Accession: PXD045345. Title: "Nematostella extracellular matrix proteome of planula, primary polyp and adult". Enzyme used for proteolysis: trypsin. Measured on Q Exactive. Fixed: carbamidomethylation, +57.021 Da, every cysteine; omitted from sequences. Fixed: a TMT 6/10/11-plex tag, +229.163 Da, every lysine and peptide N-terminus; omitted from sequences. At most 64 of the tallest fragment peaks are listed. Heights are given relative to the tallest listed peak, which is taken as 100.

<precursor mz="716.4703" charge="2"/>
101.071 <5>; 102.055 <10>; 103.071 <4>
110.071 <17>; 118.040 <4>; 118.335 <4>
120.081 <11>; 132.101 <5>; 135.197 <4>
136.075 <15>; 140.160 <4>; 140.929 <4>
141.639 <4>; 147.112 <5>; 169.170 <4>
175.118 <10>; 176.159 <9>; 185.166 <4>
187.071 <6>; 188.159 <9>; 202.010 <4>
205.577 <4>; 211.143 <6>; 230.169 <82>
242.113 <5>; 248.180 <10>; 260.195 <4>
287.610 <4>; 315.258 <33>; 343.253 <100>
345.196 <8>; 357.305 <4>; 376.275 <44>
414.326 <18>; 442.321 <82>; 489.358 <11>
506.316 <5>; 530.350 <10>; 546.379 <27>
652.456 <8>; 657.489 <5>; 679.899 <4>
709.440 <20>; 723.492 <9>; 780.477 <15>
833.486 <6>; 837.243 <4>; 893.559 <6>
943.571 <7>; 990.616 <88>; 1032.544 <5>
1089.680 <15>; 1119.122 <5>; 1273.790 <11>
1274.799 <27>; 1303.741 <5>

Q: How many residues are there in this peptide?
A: Residue count: 9.

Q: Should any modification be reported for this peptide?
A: No modifications to list.

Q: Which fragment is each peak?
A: 376.275 [y1]; 489.358 [y2]; 546.379 [y3]; 709.440 [y4]; 780.477 [y5]; 893.559 [y6]; 990.616 [y7]; 1089.680 [y8]; 343.253 [b1]; 442.321 [b2]; 652.456 [b4]; 723.492 [b5]; 943.571 [b7]; 315.258 [a1]; 414.326 [a2]; 211.143 [int(PL)]; 136.075 [Y immonium]; 230.169 [tag ion]

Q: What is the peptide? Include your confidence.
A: LVPLAYGIK - high, 99%